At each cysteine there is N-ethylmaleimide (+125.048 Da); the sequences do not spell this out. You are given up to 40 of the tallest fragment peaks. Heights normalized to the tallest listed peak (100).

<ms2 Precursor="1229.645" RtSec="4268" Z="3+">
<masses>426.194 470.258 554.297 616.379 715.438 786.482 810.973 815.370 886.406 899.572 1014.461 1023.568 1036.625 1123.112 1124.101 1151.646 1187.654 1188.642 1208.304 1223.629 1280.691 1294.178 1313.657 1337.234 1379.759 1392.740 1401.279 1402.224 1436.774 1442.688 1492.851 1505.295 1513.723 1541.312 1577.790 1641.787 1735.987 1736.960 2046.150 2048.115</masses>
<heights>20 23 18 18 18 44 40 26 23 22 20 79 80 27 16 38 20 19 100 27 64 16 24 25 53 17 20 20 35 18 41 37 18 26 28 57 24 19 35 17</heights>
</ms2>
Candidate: SSLATM[Oxidation]AHAQSLVEAQPNVDKLVEDHLAVQSLIR (confidence 0.99)
Modifications: oxidation on M6; Molecular formula: C158H264N46O53S; Intensity explained: 86%; Bond coverage: 19 of 33; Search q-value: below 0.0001; Order not fixed by the main ion series: S1-A7, S11-V13, P17-V19, Q30-R34
Matched peaks: parent-CH4SO+++ at 1208.304, y9 at 1036.625, y18++ at 1023.568, y11 at 1280.691, b16 at 1641.787, y12 at 1379.759, y7 at 786.482, y13 at 1492.851, y14++ at 810.973, y10 at 1151.646, y27++ at 1505.295, y18 at 2046.150, y26++ at 1436.774, b16-CH4SO at 1577.790, y20++ at 1123.112, parent-H2O+++ at 1223.629, b8 at 815.370, y24++ at 1337.234, b13 at 1313.657, y15 at 1735.987, b9 at 886.406, y8 at 899.572, b10 at 1014.461, y25++ at 1401.279, internal EAQP at 426.194, y21++ at 1187.654, b14 at 1442.688, b15 at 1513.723, y5 at 616.379, y6 at 715.438, y25-NH3++ at 1392.740

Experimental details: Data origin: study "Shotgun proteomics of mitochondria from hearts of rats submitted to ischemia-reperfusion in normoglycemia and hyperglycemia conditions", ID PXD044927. The sample analysed here came from Rattus norvegicus. Mitochondria isolated from perfused hearts; proteins briefly run into SDS-PAGE, single band excised, trypsin digested; label-free LC-MS/MS on Q Exactive HF. For digestion, trypsin was used. Measured on Q Exactive HF.